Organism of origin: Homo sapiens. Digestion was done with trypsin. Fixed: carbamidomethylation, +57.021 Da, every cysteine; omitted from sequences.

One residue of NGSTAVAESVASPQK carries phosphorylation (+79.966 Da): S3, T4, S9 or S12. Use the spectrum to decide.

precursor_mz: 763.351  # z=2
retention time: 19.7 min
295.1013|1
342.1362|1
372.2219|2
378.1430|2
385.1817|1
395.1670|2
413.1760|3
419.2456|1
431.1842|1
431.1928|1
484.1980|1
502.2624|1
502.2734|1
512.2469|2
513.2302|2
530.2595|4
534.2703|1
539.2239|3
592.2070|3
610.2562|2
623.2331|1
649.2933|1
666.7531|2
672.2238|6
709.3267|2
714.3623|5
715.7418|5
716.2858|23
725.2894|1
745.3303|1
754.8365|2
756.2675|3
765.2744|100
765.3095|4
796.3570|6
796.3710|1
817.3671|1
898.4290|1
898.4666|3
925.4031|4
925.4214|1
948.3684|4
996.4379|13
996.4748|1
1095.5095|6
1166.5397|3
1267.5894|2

When tested against y4 at 539.2239, y5 at 610.2562 and y6 at 709.3267, the placement at S12 holds and the placement at S9 does not. Ion evidence (y7 at 796.3570, y9 at 996.4379 and y10 at 1095.5095) fits S12, not T4. On the basis of y7 at 796.3570, y9 at 996.4379 and y10 at 1095.5095, the site that fits is S12, not S3. Localized to S12: NGSTAVAESVAS(ph)PQK.

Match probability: 99%
Fragment ions: 342.14 b4-18, 372.22 y3, 413.18 b5-18, 431.18 b5, 502.26 a6, 512.25 b6-18, 513.23 b6-17, 530.26 b6, 539.22 y4, 610.26 y5, 709.33 y6, 714.36 parent-98^2+, 754.84 parent-17^2+, 796.36 y7, 817.37 b9, 898.43 b10-18, 898.47 y9-98, 925.40 y8, 996.44 y9, 1095.51 y10, 1166.54 y11, 1267.59 y12